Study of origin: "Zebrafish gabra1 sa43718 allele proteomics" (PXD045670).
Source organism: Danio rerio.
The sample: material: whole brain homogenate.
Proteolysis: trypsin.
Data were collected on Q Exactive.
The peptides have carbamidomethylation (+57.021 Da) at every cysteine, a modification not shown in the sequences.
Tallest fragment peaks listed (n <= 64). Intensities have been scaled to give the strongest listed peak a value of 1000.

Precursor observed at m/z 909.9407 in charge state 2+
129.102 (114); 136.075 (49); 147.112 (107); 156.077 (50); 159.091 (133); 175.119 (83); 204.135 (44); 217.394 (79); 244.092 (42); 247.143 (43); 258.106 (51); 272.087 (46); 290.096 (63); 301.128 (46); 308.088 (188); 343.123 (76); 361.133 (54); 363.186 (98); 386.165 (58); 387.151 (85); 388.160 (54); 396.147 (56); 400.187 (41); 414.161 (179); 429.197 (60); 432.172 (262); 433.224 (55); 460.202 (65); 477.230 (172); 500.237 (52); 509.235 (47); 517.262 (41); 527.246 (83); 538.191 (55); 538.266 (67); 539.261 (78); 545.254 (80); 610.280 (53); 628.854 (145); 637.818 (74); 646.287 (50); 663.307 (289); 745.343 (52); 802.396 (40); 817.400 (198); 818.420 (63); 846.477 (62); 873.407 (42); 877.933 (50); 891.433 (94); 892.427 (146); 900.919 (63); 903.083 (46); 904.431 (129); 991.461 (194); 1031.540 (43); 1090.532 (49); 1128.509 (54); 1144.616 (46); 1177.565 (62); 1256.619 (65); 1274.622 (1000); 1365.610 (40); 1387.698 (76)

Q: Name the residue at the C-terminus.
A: Residue: lysine (K).

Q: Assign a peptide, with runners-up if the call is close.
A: SSDAALPSVSSPSSQAAEK (near certain)

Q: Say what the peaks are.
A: y1-H2O = 129.10, y1 = 147.11, internal-DAA = 258.11, b3-H2O = 272.09, b3 = 290.10, b4-H2O = 343.12, b4 = 361.13, b5-H2O = 414.16, b5 = 432.17, a6 = 517.26, b6-H2O = 527.25, b6 = 545.25, y13²⁺ = 637.82, y8 = 817.40, y9 = 904.43, y10 = 991.46, y11 = 1090.53, y12 = 1177.57, y13 = 1274.62, y14 = 1387.70

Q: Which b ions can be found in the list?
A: b3, b4, b5 and b6.

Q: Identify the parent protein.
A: Stromal membrane-associated protein 1 isoform X1 (smap1, A0A8M9Q9Y2), residues 140 to 158.